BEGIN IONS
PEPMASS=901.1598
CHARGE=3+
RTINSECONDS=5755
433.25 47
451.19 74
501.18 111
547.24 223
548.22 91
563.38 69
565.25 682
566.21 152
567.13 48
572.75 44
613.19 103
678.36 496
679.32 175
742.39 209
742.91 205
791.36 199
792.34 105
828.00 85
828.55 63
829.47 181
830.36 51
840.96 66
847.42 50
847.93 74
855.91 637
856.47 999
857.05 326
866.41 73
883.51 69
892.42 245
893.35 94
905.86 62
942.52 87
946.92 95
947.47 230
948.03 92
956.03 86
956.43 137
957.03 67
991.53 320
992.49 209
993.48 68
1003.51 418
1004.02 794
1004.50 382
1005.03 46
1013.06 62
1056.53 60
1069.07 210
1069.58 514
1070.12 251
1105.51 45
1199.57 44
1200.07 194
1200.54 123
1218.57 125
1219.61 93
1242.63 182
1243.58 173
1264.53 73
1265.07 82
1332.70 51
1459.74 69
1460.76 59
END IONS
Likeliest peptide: [+304.2071]-QNPGQLNSVQLNIVTLINM[+15.9949]ER
Reliability: 99%
Molecular formula: C109[13C]7H198N32[15N]2O37S | Cleavages seen: 13 of 20 | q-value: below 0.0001 | Source protein: Uncharacterized protein (KY5_6403c, A0A291QI82) | Position in protein: 12-32 | Taxon: Streptomyces formicae | Neutral mass: 2700.458 Da | Stretches of unproven order: N2-Q5, S8-V9, Q10-L11, N12-I13, E20-R21
Peak identities:
b1	433.25
y3	451.19
b2 or y4-H2O	547.24
y4	565.25
y4 isotope	566.21
y5	678.36
y5 isotope	679.32
b11 2+	742.39
y6	791.36
y6 isotope	792.34
b5	829.47
b5 isotope	830.36
b13 2+	856.47
y7	892.42
y7 isotope	893.35
b6	942.52
b15-H2O 2+	946.92
b15 2+	956.43
y8	991.53
y8 isotope	992.49
b16-H2O 2+	1003.51
b16 2+	1013.06
b7	1056.53
b17 2+	1069.58
b19 2+	1200.07
y10	1218.57
y10 isotope	1219.61
b9	1242.63
b9 isotope	1243.58
y12	1459.74
y12 isotope	1460.76

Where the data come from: The sample analysed here came from Streptomyces formicae. Recorded for this sample: material: whole-cell biomass; medium: SFM agar; time: 5 days growth. Protein digestion was performed with trypsin. Which instrument and fragmentation? Orbitrap Eclipse and CID. Fragment tolerance: 0.5 m/z.